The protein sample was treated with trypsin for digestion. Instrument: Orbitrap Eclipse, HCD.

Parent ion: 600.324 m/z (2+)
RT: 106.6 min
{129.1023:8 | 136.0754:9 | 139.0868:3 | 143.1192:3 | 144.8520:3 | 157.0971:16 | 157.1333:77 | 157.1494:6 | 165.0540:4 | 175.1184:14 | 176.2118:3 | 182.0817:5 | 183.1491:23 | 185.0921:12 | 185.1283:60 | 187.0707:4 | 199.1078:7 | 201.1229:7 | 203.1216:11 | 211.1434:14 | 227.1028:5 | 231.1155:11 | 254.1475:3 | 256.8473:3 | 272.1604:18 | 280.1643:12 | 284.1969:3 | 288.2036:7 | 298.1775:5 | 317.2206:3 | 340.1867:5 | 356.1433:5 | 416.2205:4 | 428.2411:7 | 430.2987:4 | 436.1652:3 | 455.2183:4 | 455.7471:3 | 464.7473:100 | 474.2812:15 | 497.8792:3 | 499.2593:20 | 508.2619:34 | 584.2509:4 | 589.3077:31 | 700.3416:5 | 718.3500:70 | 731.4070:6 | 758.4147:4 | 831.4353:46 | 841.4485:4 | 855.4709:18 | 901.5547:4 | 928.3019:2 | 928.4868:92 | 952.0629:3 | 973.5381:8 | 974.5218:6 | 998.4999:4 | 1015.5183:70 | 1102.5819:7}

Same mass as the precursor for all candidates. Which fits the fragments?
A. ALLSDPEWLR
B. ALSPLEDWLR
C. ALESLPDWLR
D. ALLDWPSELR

Candidate B, ALSPLEDWLR. Ion matches (b and y): 6 for A, 13 for B, 7 for C and 5 for D.

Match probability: 99%
Peak annotations:
- y1, 175.1184
- y2, 288.2036
- y3, 474.2812
- y4, 589.3077
- y5, 718.3500
- y6, 831.4353
- y6++, 416.2205
- y7, 928.4868
- y7++, 464.7473
- y8, 1015.5183
- y8++, 508.2619
- b2, 185.1283
- b3, 272.1604
- y5-H2O, 700.3416
- y8-NH3, 998.4999
- y8-H2O++, 499.2593
- b3-H2O, 254.1475
- a2, 157.1333
- SP-CO internal, 157.0971
- PL-CO internal, 183.1491
- SP internal, 185.0921
- LS internal, 201.1229
- PL internal, 211.1434
- LSP-H2O internal, 280.1643
- LSP internal, 298.1775
- PLE internal, 340.1867